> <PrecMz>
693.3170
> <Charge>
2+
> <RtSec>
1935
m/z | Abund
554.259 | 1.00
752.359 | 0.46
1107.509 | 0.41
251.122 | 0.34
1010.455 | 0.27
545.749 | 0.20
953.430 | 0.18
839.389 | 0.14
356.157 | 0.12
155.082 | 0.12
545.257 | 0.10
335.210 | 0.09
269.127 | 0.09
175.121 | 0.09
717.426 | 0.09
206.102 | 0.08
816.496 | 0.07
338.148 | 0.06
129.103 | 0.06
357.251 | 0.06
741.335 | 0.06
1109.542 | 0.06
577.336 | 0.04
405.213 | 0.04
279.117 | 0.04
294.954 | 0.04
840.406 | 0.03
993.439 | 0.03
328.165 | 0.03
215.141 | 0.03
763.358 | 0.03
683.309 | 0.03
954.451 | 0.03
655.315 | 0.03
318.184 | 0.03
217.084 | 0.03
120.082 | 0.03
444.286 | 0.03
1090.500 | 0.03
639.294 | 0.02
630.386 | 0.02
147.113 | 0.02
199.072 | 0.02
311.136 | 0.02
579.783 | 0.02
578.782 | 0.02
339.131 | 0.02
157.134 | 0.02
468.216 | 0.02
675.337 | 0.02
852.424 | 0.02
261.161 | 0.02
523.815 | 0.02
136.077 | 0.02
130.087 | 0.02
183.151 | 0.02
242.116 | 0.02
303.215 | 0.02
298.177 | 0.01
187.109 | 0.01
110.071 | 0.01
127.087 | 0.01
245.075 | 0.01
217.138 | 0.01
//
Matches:
* MFPGNSPSYTER | 99%
Modifications: none | Theoretical neutral mass: 1384.6082 Da | Mass error: +8.1 ppm | Intensity explained: 73% | Cleavages seen: 8 of 11 | Protein's organism: Homo sapiens | Observed mass: 1384.619 Da
Assignments: 175.121 is y1; 405.213 is y3; 655.315 is y5; 752.359 is y6; 839.389 is y7; 953.430 is y8; 1010.455 is y9; 1107.509 is y10; 554.259 is y10^2; 279.117 is b2; 468.216 is y8-H2O^2; 993.439 is y9-NH3; 1090.500 is y10-NH3; 545.257 is y10-H2O^2; 545.749 is y10-NH3^2; 251.122 is a2; 127.087 is internal PG-CO; 155.082 is internal PG; 269.127 is internal PGN; 356.157 is internal PGNS; 120.082 is Imm-F; 136.077 is Imm-Y

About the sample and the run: The biological source of the sample is Homo sapiens. Fragmentation: HCD.